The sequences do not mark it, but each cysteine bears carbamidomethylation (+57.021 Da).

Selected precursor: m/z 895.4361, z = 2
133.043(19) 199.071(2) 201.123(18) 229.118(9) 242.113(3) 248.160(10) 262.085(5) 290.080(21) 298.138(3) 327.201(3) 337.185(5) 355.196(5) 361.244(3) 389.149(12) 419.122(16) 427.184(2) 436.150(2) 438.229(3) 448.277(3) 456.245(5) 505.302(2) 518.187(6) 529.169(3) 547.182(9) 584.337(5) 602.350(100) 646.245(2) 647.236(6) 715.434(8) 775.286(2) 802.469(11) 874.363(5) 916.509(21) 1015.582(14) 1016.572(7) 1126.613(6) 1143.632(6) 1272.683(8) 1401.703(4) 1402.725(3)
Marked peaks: 248.160 [y2 +TK] | 361.244 [y3 +I] | 448.277 [y4 +S] | 505.302 [y5 +G] | 602.350 [y6 +P] | 715.434 [y7 +L] | 802.469 [y8 +S] | 916.509 [y9 +N] | 1015.582 [y10 +V] | 1143.632 [y11 +Q] | 1272.683 [y12 +E] | 1401.703 [y13 +E] | 229.118 [b2 +DI] | 389.149 [b3 +C] | 518.187 [b4 +E] | 647.236 [b5 +E] | 775.286 [b6 +Q] | 874.363 [b7 +V] | 584.337 [y6-18] | 1126.613 [y11-17] | 201.123 [a2] | 242.113 [PGS internal] | 262.085 [CE-28 internal] | 290.080 [CE internal] | 355.196 [SLPG internal] | 419.122 [CEE internal] | 456.245 [PGSIT internal] | 547.182 [CEEQ internal] | 133.043 [imm. C(cam)]
Hits:
  DICEEQVNSLPGSITK (prob. 0.99)
Modified residues: only the fixed ones | Molecular formula: C74H124N20O29S | Precursor mass error: +0.7 ppm | Share of listed intensity explained: 91% | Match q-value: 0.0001 | Protein: Complement C3 (C3, P01024) | Taxon: Homo sapiens | Stretches of unproven order: D1-I2, T15-K16

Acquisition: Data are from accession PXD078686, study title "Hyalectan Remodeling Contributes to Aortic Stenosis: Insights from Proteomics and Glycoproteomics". Species of origin: Homo sapiens. The sample: material: aortic valve leaflet; extract: 4 M guanidine hydrochloride extract (core matrisome), deglycosylated. Proteins were subjected to digestion with trypsin. How were the spectra acquired? On Q Exactive HF, using HCD.